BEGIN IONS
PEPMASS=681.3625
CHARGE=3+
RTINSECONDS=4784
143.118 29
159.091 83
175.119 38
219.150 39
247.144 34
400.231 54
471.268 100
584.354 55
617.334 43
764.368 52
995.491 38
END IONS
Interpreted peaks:
175.119	y1
400.231	y4
471.268	y5
584.354	y6
159.091	imm W
Possible identities: {"LTATVTDSAGGVQAWLAPGAR": 0.60}
Precursor neutral mass: 2041.066 Da

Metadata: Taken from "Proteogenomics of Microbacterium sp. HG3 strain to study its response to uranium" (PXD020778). The sample was taken from Microbacterium sp. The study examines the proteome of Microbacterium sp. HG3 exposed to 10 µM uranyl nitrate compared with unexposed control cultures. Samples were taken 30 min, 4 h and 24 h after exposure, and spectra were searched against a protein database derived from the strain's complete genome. The sample: strain: HG3. Proteins were proteolysed with trypsin. Spectra from Q Exactive HF.